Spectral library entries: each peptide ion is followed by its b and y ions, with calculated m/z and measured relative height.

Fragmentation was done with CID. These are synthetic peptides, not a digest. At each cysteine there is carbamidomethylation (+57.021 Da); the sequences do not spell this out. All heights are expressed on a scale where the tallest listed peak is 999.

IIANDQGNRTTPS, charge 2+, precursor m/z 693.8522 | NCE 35
1184.602:999 "b11"
592.805:147 "b11^2"
203.103:129 "y2"
580.768:124 "y11^2"
1160.529:115 "y11"
527.282:103 "b5"
1083.554:95 "b10"
732.363:80 "y7"
860.422:66 "y8"
1089.492:63 "y10"
982.506:60 "b9"
561.299:51 "y5"
975.449:39 "y9"
304.150:35 "y3"
227.175:22 "b2"
655.341:21 "b6"
641.331:21 "b12^2"
826.405:17 "b8"
298.213:16 "b3"
637.310:15 "y12^2"
542.281:15 "b10^2"
545.250:13 "y10^2"
412.255:11 "b4"
491.757:9 "b9^2"
405.198:6 "y4"
488.228:3 "y9^2"
712.362:2 "b7"
430.715:2 "y8^2"
675.342:1 "y6"
1273.613:1 "y12"

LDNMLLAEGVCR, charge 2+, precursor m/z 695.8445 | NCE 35
491.239:999 "y4"
804.403:764 "y7"
620.282:620 "y5"
639.302:449 "y11^2"
917.487:338 "y8"
587.286:314 "b5"
900.450:284 "b8"
691.319:211 "y6"
335.150:190 "y2"
1056.539:158 "b10"
771.407:132 "b7"
474.202:126 "b4"
434.218:116 "y3"
343.161:74 "b3"
957.471:73 "b9"
1216.570:65 "b11"
581.789:62 "y10^2"
1048.528:61 "y9"
1162.571:29 "y10"
229.118:16 "b2"
346.163:9 "y6^2"
700.370:9 "b6"
459.247:7 "y8^2"
1277.598:7 "y11"

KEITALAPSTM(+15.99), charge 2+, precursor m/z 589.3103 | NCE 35
727.435:999 "b7"
451.186:995 "y4"
522.223:683 "y5"
656.398:680 "b6"
543.314:95 "b5"
635.307:68 "y6"
1012.567:67 "b10"
807.392:40 "y8"
371.229:38 "b3"
267.101:34 "y2"
472.277:31 "b4"
911.520:31 "b9"
706.344:31 "y7"
824.488:22 "b8"
354.133:13 "y3"
920.476:12 "y9"
506.787:10 "b10^2"
258.145:8 "b2"
364.221:5 "b7^2"
166.053:3 "y1"
456.263:3 "b9^2"
412.747:1 "b8^2"
1049.518:1 "y10"
272.160:1 "b5^2"

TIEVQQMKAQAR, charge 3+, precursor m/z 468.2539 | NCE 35
594.811:999 "y10^2"
215.139:54 "b2"
530.290:43 "y9^2"
651.353:12 "y11^2"
480.756:11 "y8^2"
344.182:8 "b3"
416.727:6 "y7^2"
445.252:4 "y4"
374.215:4 "y3"
443.250:3 "b4"
352.697:3 "y6^2"
287.177:2 "y5^2"
515.273:1 "b9^2"
573.347:1 "y5"
175.119:1 "y1"
614.821:1 "b11^2"
704.387:1 "y6"
579.303:1 "b10^2"
699.367:1 "b6"
246.156:1 "y2"
830.408:1 "b7"
571.309:1 "b5"
832.446:1 "y7"
958.503:1 "b8"
223.130:1 "y4^2"